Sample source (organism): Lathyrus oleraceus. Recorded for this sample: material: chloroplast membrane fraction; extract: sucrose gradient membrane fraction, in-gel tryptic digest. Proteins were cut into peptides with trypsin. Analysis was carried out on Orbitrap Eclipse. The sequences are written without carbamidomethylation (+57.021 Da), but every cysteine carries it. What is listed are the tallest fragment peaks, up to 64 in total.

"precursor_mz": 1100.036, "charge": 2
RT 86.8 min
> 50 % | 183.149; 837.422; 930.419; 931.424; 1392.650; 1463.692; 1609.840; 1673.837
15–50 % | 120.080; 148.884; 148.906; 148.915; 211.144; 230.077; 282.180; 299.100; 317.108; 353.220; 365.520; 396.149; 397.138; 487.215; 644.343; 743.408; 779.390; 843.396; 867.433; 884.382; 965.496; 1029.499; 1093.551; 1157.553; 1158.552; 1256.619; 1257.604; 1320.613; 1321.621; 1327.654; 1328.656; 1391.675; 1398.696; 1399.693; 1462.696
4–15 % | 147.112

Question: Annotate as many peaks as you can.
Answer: 147.112 [y1], 843.396 [y7], 930.419 [y8], 1029.499 [y9], 1157.553 [y10], 1320.613 [y11], 1391.675 [y12], 1462.696 [y13], 230.077 [b2], 317.108 [b3], 965.496 [y9-CH4SO], 1093.551 [y10-CH4SO], 1256.619 [y11-CH4SO], 1327.654 [y12-CH4SO], 1398.696 [y13-CH4SO], 779.390 [y14-H2O++], 299.100 [b3-H2O], 396.149 [b4-H2O], 397.138 [b4-NH3], 282.180 [internal PIA], 353.220 [internal PIAA], 644.343 [internal PIAAYQ], 931.424 [y8 M+1], 1158.552 [y10 M+1], 1321.621 [y11 M+1], 1328.656 [y12-CH4SO M+1]

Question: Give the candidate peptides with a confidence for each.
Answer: DNSPLPIAAYQVSGEYSM(ox)IK 99%

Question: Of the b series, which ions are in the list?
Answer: b2 and b3.

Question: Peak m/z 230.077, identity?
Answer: The signal at m/z 230.077 is annotated b2: the first 2 residues (DN), charge 1+.

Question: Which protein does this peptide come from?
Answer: Delta-aminolevulinic acid dehydratase, chloroplastic (HEMB, P30124, Pisum sativum), residues 333 to 352; the same sequence is also encoded elsewhere (other genes: 1).

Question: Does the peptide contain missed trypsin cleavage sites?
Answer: No missed sites.